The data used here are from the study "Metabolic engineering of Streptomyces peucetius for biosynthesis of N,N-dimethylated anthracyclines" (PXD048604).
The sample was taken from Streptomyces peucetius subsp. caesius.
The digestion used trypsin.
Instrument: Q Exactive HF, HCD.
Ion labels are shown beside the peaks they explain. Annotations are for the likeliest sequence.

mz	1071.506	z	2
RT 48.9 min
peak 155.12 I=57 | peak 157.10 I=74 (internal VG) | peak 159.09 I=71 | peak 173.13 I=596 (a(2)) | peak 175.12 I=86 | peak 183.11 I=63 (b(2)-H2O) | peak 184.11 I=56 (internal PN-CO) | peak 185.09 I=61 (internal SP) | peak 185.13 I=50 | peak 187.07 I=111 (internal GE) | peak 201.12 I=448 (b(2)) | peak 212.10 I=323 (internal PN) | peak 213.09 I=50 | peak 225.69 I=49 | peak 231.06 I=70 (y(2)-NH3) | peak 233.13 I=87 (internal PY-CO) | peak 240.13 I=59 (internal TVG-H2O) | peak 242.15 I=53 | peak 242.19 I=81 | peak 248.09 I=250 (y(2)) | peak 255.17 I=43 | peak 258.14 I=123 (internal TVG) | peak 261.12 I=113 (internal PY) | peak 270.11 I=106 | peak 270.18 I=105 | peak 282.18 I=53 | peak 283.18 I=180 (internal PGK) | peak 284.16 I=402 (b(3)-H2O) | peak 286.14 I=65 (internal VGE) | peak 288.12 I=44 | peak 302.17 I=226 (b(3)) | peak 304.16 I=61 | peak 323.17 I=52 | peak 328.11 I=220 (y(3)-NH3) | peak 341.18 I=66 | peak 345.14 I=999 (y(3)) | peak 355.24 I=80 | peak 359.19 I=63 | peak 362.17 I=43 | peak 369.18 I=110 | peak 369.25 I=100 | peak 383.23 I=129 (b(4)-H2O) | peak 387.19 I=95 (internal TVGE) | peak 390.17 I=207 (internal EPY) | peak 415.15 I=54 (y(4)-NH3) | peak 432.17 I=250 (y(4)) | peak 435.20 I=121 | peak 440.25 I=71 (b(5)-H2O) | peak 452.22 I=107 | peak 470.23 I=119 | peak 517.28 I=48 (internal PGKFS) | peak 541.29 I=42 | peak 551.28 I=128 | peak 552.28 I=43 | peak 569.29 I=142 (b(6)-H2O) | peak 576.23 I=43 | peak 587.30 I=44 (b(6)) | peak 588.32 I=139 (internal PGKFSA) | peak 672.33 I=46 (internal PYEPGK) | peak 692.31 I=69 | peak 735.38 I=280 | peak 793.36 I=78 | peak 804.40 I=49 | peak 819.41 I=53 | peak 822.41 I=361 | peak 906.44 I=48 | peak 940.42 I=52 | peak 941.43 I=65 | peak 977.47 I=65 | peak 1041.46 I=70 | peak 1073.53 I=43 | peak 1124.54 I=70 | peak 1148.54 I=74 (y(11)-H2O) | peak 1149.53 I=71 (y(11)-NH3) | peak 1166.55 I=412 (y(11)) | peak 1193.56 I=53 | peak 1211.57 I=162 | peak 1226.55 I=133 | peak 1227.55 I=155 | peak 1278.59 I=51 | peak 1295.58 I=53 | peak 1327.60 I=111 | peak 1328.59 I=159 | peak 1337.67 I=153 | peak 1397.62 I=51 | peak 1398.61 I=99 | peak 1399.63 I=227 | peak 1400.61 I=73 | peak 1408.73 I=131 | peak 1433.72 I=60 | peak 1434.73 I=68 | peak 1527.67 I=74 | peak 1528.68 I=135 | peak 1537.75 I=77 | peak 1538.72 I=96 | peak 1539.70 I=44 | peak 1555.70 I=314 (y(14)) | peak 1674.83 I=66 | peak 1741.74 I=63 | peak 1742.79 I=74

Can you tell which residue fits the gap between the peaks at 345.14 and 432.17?
Peak-to-peak difference 87.03; matches serine (S), residue mass 87.03.

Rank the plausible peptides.
1. TVTVGEPYEPGKFSAFSPND | 99%